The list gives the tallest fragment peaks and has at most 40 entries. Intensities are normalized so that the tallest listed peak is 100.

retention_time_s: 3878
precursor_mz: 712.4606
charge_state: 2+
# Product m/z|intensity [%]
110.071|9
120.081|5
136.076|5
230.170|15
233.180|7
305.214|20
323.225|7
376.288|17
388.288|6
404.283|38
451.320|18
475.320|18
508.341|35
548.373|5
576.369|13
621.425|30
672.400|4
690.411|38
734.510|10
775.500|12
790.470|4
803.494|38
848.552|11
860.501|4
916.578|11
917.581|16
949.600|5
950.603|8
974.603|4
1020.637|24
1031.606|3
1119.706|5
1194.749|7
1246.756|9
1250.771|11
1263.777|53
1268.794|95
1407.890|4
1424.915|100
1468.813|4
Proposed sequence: [TMTpro]-VATNILGK[TMTpro] 0.99
Elemental formula: C52[13C]14H116N12[15N]4O17 | Monoisotopic mass: 1422.9055 Da | Precursor error: +0.8 ppm | Cleavages seen: 7 of 7 | From protein: Neurofascin (Nfasc, P97685) | Protein positions: 502-509 | Taxon: Rattus norvegicus | Termini: one end was not made by the enzyme | Stretches of unproven order: none
Fragment matches:
- 404.28: b1
- 690.41: b4
- 803.49: b5
- 508.34: y2
- 621.43: y3
- 1020.64: y7
- 305.21: intact tag
- 475.32: b2
- 451.32: y1
- 376.29: a1
- 576.37: b3
- 775.50: a5
- 848.55: y5
- 916.58: b6
- 734.51: y4
- 548.37: a3
- 949.60: y6
- 672.40: b4-H2O

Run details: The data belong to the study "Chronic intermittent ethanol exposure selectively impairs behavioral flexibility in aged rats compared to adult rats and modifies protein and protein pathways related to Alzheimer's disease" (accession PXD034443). Material from Rattus norvegicus was analysed. Conditions of this sample: material: hippocampus; time: young adult (8 weeks old at start); tmt mix: ethanol gavage and water gavage rats; fraction: 19. The proteins had been digested by trypsin. What were the spectra measured on? Q Exactive HF.